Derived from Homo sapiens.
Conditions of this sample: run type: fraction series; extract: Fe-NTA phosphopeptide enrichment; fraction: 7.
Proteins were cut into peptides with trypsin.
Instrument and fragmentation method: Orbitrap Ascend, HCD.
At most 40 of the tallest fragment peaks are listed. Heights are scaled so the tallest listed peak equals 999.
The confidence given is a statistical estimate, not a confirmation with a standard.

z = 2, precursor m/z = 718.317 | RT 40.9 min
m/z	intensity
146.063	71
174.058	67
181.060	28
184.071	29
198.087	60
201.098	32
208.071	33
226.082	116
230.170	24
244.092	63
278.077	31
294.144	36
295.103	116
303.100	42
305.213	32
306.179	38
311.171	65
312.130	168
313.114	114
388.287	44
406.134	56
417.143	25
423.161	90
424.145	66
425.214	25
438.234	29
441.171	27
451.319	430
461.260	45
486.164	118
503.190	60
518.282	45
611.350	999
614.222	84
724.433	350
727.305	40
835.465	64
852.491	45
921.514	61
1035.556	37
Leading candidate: [+42.0106]-MENS[+79.9663]QLC[+57.0215]K[+304.2071] - 99%
Formula: C49[13C]7H96N13[15N]2O22PS2 | Explained intensity: 70% | Bonds covered: 7 of 7 | From protein: Heterogeneous nuclear ribonucleoprotein A0 (HNRNPA0, Q13151) | Position in protein: 1-8 | Species: Homo sapiens | Order taken from the database: none
What each peak is:
146.063	71	a1
174.058	67	b1
181.060	28	none
184.071	29	none
198.087	60	none
201.098	32	none
208.071	33	none
226.082	116	internal EN-H2O
230.170	24	none
244.092	63	internal EN
278.077	31	none
294.144	36	none
295.103	116	none
303.100	42	b2
305.213	32	cleaved tag
306.179	38	none
311.171	65	none
312.130	168	none
313.114	114	none
388.287	44	none
406.134	56	none
417.143	25	b3
423.161	90	none
424.145	66	none
425.214	25	none
438.234	29	none
441.171	27	none
451.319	430	y1
461.260	45	y5-H3PO4^2
486.164	118	b4-H3PO4
503.190	60	none
518.282	45	y6-H3PO4^2
611.350	999	y2
614.222	84	b5-H3PO4
724.433	350	y3
727.305	40	b6-H3PO4
835.465	64	y4-NH3
852.491	45	y4
921.514	61	y5-H3PO4
1035.556	37	y6-H3PO4